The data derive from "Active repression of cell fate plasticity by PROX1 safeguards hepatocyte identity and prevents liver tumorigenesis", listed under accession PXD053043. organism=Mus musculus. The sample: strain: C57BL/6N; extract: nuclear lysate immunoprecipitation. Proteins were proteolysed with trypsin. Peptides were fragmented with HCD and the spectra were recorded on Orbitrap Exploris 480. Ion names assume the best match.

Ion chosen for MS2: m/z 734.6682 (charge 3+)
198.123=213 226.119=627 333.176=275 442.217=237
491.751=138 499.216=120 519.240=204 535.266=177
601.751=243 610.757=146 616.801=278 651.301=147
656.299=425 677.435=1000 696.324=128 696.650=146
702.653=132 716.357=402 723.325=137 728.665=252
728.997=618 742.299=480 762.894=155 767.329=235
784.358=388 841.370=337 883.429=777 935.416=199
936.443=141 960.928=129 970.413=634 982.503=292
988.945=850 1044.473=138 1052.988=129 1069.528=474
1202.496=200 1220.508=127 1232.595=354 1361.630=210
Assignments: 198.123 a2, 226.119 b2, 333.176 y3, 442.217 y8++, 491.751 y9++, 499.216 b5, 519.240 y5, 535.266 y10++, 616.801 y11++, 656.299 y6, 728.665 parent-H2O+++, 728.997 parent-NH3+++, 742.299 b7, 767.329 y7-NH3, 784.358 y7, 841.370 b8, 883.429 y8, 935.416 b17++, 970.413 b9, 982.503 y9, 988.945 y18++, 1069.528 y10, 1202.496 b11-H2O, 1220.508 b11, 1232.595 y11, 1361.630 y12
Interpretation: PQGSEQDVEYSVVQHADGEK, confident
Modifications: none | Chemical formula: C92H140N26O37 | Calculated mass: 2200.9873 Da | Mass error: -2.0 ppm | Matched intensity: 74% | Organism: Mus musculus | Termini: one end was not made by the enzyme | Order not shown by the fragments: P1-Q2, G3-E5, Q6-D7, A16-D17, G18-K20